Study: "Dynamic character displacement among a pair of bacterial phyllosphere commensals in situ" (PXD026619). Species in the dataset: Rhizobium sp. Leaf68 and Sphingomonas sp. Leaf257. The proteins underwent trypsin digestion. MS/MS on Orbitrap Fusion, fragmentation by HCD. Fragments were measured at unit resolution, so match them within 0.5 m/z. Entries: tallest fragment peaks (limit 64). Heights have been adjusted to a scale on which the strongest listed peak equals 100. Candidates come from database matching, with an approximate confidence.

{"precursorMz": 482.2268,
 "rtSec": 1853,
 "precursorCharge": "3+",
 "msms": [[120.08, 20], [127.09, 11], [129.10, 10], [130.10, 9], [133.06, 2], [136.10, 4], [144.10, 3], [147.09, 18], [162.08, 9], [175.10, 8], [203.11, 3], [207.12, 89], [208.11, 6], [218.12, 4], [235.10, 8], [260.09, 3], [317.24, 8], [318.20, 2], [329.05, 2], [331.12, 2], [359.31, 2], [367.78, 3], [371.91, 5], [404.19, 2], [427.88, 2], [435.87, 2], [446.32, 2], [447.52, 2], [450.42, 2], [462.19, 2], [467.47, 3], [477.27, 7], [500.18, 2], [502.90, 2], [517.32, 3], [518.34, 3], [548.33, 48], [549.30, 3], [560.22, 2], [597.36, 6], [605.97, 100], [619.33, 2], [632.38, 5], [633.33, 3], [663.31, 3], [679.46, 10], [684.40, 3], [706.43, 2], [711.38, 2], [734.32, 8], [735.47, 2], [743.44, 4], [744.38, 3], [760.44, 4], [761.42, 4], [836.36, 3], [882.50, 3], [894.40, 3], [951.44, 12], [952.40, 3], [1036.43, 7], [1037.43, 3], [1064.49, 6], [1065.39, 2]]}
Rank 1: SFDGRGNYAC[Carbamidomethyl]GIK
Probability: 0.70
Other candidates: SFDGRGNYAC[Carbamidomethyl]GLK, 0.25
The I/L forms fit the peaks equally well.
Observed mass: 1443.659 Da
What each peak is, taking the likeliest candidate:
immonium F: 120.08
y1-H2O: 129.10
immonium Y: 136.10
y1: 147.09
a2: 207.12
b2: 235.10
y3: 317.24
b7++: 367.78
y4: 477.27
y5: 548.33
y5 isotope: 549.30
y11++: 605.97
y12++: 679.46
y6: 711.38
b7: 734.32
b7 isotope: 735.47
y8: 882.50
b9-NH3: 951.44
b9-NH3 isotope: 952.40